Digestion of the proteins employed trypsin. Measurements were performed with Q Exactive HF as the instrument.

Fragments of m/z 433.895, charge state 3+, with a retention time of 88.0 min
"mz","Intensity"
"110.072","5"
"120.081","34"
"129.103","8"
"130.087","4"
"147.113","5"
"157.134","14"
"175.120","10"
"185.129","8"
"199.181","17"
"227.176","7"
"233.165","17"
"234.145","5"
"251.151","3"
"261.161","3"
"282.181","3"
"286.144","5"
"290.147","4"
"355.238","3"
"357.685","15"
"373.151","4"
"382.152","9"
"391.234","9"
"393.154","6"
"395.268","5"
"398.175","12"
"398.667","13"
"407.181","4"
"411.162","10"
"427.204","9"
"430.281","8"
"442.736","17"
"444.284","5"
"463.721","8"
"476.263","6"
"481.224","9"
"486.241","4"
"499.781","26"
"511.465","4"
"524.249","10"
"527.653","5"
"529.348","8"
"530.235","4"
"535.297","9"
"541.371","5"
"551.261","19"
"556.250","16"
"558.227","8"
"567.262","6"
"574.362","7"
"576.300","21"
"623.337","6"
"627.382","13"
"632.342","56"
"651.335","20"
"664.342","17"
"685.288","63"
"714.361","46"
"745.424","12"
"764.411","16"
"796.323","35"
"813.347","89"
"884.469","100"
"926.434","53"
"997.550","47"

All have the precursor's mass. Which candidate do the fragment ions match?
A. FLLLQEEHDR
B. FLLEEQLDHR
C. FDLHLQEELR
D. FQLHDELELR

Answer: A
b and y ions with a match: 10 for A, 5 for B, 1 for C and 1 for D.

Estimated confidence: firm, 99%
Matched peaks: 175.120 [y1+] | 290.147 [y2+] | 427.204 [y3+] | 556.250 [y4+] | 685.288 [y5+] | 813.347 [y6+] | 407.181 [y6++] | 926.434 [y7+] | 463.721 [y7++] | 261.161 [b2+] | 796.323 [y6-NH3+] | 398.175 [y6-H2O++] | 398.667 [y6-NH3++] | 233.165 [a2+] | 355.238 [int(LLQ)] | 110.072 [immonium H] | 120.081 [immonium F]